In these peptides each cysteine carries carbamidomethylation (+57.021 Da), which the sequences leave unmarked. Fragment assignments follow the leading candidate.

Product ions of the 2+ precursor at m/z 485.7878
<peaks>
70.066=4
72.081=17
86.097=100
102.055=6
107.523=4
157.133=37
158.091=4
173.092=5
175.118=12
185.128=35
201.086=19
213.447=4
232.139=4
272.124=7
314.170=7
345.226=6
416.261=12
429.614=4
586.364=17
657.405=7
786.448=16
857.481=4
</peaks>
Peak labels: 72.08 immonium V, 86.10 immonium L/I, 102.06 immonium E, 157.13 a2, 158.09 y1-NH3, 173.09 int. AE-CO, 175.12 y1, 185.13 b2, 201.09 int. AE, 232.14 y2, 272.12 int. AEA, 314.17 b3, 345.23 y3, 416.26 y4, 586.36 y6, 657.41 y7, 786.45 y8, 857.48 y9
Peptide: LAEAVAALGR
Reliability: probable, 95%
Chemical formula: C42H75N13O13
Calculated monoisotopic mass: 969.5607 Da
Intensity explained: 95%
Backbone bonds with an ion: 8 of 9
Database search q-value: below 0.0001
Stretches of unproven order: V5-A6

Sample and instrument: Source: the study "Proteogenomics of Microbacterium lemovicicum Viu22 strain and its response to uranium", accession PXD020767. Organism of origin: Microbacterium sp. LEw-1055. Sample details: strain: Viu22. The protease here was trypsin. Instrument for these spectra: Q Exactive HF.